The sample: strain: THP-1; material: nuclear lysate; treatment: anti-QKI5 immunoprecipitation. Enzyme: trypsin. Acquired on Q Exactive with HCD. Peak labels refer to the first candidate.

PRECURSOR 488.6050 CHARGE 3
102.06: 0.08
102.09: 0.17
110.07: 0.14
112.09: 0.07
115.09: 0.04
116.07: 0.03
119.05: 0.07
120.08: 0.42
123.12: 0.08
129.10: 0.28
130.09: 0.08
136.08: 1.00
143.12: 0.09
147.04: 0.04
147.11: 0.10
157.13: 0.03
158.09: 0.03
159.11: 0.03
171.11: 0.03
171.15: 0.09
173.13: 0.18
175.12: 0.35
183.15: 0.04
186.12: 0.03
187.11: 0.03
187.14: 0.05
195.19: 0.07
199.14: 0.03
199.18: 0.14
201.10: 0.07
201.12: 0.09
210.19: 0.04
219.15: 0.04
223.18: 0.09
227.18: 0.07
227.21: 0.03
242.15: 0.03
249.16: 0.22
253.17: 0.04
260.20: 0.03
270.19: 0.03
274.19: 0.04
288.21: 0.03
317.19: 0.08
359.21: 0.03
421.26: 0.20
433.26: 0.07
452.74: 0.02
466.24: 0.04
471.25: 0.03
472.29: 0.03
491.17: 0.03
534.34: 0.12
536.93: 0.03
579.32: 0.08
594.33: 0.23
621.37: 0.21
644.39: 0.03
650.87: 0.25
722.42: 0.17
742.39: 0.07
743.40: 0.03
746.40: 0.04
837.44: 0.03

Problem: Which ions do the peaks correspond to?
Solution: y1 +R (175.12) | y2 +V (274.19) | y3 +F (421.26) | y4 +L (534.34) | y5 +S (621.37) | y6 +T (722.42) | y7 +N[Deamidated] (837.44) | y10++ +RPP (594.33) | y11++ +L (650.87) | b3 +YLR (433.26) | b6 +PPN[Deamidated] (742.39) | y1-NH3 (158.09) | a2 (249.16) | int SL-CO (173.13) | int SL (201.12) | int LR (270.19) | int RPPN[Deamidated] (466.24) | imm. R-NH3 (112.09) | imm. F (120.08) | imm. Y (136.08)

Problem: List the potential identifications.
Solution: YLRPPN[Deamidated]TSLFVR (prob. 0.98)

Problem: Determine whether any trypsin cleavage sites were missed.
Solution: No.